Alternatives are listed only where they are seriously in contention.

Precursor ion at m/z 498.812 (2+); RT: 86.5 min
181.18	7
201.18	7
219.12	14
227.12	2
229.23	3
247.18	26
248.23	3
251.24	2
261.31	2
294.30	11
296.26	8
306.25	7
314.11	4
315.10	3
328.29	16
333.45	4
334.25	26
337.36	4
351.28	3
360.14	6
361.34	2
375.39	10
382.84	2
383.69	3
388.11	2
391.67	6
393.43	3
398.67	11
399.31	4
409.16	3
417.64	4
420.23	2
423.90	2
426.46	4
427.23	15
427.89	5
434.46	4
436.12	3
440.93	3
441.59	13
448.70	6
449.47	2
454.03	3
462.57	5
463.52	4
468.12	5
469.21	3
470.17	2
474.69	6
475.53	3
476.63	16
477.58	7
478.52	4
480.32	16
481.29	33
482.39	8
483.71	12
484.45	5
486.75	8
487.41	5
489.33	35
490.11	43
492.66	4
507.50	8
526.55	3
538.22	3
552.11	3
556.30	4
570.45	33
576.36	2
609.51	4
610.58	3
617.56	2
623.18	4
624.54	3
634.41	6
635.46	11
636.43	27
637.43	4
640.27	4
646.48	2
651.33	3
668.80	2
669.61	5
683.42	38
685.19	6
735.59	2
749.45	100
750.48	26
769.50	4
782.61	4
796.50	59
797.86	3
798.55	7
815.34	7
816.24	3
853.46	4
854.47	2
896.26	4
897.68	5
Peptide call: VTILELFR[Label:13C(6)] - 99%
Chemical formula: C41[13C]6H79N11O12
Explained intensity: 27%
Backbone bonds with an ion: 6 of 7
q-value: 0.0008
Protein match: Solute carrier family 2, facilitated glucose transporter member 1 (Slc2a1, P17809)
Location: 257-264
Species: Mus musculus
Stretches of unproven order: V1-T2
What each peak is: 181.18 (y1); 328.29 (y2); 570.45 (y4); 683.42 (y5); 796.50 (y6); 398.67 (y6++); 201.18 (b2); 427.23 (b4); 556.30 (b5); 296.26 (b3-H2O); 798.55 (b7-H2O); 490.11 (p-H2O++)

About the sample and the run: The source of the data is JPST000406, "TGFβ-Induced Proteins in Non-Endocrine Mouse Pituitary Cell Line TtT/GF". The biological material was derived from Mus musculus. Sample conditions: strain: TtT/GF; material: cultured cells; silac mix: vehicle (light) and TGFβ (heavy); fraction: fraction 11. Protease used: trypsin. MS used: LTQ Orbitrap. Fragment masses are of low resolution, good to about 0.5 m/z.